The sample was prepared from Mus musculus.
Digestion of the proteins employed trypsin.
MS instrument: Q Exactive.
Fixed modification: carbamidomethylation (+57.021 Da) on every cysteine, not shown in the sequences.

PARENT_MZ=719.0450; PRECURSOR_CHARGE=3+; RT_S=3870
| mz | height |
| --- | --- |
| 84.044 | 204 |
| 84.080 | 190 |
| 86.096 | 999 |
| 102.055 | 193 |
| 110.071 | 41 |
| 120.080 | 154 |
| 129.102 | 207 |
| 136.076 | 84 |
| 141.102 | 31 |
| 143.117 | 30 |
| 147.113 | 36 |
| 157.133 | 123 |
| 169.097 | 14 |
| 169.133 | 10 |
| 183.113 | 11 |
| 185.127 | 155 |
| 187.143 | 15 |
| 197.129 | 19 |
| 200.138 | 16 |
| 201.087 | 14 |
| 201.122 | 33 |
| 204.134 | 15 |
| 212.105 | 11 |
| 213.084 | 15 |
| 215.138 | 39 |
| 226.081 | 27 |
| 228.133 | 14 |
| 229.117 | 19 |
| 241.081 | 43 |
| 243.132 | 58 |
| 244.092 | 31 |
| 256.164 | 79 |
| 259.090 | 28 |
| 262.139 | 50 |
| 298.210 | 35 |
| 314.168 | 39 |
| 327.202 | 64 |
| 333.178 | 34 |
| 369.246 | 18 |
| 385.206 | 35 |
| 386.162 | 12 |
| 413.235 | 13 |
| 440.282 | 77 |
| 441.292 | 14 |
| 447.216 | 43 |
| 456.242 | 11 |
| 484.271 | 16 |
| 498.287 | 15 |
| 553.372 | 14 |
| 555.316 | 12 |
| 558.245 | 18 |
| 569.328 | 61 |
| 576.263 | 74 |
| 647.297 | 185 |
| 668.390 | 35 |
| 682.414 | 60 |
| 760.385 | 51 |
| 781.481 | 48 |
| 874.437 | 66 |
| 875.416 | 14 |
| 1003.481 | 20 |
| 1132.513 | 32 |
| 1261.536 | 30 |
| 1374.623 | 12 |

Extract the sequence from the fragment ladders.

Since the precursor at m/z 719.0450 has charge 3+, its neutral mass is 2154.113 Da.

y series, read from the C-terminus, beginning at water plus a proton (19.018):
y1 147.113: +128.095 = K
y2 262.139: +115.026 = D
y3 333.178: +71.039 = A
y4 447.216: +114.038 = N
y5 576.263: +129.047 = E
y6 647.297: +71.034 = A
y7 760.385: +113.088 = L/I
y8 874.437: +114.052 = N
y9 1003.481: +129.044 = E
y10 1132.513: +129.032 = E
y11 1261.536: +129.023 = E
y12 1374.623: +113.087 = L/I
Whole peptide (MH+) minus the last y ion: 780.50 = an unassigned stretch

With a proton (1.007) as the starting point, the b ladder from the N-terminus reads:
b2 185.127: +184.120 = perhaps A + L/I (order unknown)
b3 298.210: +113.083 = L/I
b4 369.246: +71.036 = A
b5 440.282: +71.036 = A
b6 553.372: +113.090 = L/I
b7 682.414: +129.042 = E
b8 781.481: +99.067 = V

These singly charged ions give only part of the sequence: (184.120 Da)LAALEVLEEENLAENADK. Any L could be I.

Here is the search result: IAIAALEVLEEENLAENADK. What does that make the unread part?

184.120: IA, 184.121 by calculation
Peptide mass: 2154.106 Da (calculated).

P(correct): 99%
Annotated peaks:
y1 147.11
y2 262.14
y3 333.18
y4 447.22
y5 576.26
y6 647.30
y7 760.39
y8 874.44
y9 1003.48
y10 1132.51
y11 1261.54
y12 1374.62
b2 185.13
b3 298.21
b4 369.25
b5 440.28
b6 553.37
b7 682.41
b8 781.48
y1-H2O 129.10
y5-H2O 558.25
a2 157.13
int. NL-CO 200.14
int. AE 201.09
int. EV-CO 201.12
int. LE-CO 215.14
int. EN-H2O 226.08
int. NL 228.13
int. EV 229.12
int. EE-H2O 241.08
int. LE 243.13
int. EN 244.09
int. AIA 256.16
int. EE 259.09
int. ALE 314.17
int. AIAA 327.20
int. AALE 385.21
imm(E-H2O) 84.04
imm(K-NH3) 84.08
imm(L/I) 86.10
imm(E) 102.06